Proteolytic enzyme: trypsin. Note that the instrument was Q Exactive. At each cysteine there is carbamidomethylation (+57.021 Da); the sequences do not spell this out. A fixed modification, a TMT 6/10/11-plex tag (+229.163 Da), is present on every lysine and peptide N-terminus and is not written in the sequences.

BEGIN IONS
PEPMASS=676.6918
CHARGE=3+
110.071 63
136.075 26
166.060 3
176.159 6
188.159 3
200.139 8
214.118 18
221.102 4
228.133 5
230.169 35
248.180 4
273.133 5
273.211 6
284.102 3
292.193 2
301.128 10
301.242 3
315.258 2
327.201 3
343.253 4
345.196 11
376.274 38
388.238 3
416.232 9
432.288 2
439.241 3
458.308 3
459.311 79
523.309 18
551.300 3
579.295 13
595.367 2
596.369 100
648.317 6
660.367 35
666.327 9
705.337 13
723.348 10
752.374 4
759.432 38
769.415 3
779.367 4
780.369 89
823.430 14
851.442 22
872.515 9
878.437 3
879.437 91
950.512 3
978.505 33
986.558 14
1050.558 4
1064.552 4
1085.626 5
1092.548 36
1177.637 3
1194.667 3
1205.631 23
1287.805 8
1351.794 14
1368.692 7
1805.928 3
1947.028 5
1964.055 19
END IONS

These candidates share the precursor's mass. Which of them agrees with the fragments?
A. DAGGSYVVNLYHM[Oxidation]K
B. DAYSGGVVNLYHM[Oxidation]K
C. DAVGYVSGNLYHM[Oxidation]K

Option B, DAYSGGVVNLYHM[Oxidation]K.

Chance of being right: 99%
Identified fragments:
110.07  imm. H
136.08  imm. Y
200.14  int. NL-CO
214.12  int. VN
228.13  int. NL
230.17  whole tag
273.13  int. YH-CO
301.13  int. YH
327.20  int. VNL
345.20  b1
376.27  y1
388.24  a2
416.23  b2
459.31  y2-CH4SO
523.31  y2
551.30  a3
579.30  b3
596.37  y3-CH4SO
648.32  b4-H2O
660.37  y3
666.33  b4
705.34  b5-H2O
723.35  b5
752.37  a6
759.43  y4-CH4SO
780.37  b6
823.43  y4
851.44  a7
872.52  y5-CH4SO
879.44  b7
950.51  a8
978.51  b8
986.56  y6-CH4SO
1050.56  y6
1064.55  a9
1085.63  y7-CH4SO
1092.55  b9
1177.64  a10
1205.63  b10
1368.69  b11